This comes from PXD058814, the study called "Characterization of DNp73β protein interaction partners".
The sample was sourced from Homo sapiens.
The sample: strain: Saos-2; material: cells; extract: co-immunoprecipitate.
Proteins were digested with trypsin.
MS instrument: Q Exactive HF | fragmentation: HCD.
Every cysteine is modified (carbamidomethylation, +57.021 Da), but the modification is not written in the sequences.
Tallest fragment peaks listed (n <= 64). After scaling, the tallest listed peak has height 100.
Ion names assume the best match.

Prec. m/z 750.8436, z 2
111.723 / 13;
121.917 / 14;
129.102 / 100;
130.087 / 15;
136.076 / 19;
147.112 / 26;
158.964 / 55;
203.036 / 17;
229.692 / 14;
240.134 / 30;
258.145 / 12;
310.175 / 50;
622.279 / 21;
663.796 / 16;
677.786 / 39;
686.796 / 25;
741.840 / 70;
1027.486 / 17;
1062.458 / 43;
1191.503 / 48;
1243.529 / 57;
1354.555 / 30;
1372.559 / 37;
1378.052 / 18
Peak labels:
  147.11 y1
  310.18 y2
  1027.49 y8
  1243.53 y10
  622.28 y10(2+)
  686.80 y11(2+)
  258.15 b2
  1062.46 b9
  1191.50 b10
  1354.56 b11
  677.79 b11(2+)
  129.10 y1-H2O
  130.09 y1-NH3
  240.13 b2-H2O
  741.84 precursor-H2O(2+)
  136.08 imm Y
Proposed peptide: KESETSREDEYK, 0.99
Molecular formula: C61H97N17O27 | Calculated mass: 1499.6740 Da | Mass error: -0.9 ppm | Backbone bonds with an ion: 6 of 11 | From protein: Protein phosphatase 1 regulatory subunit 12A (PPP1R12A, O14974) | Location: 744-755 | Residues the ladder does not order: S3-E4, T5-D9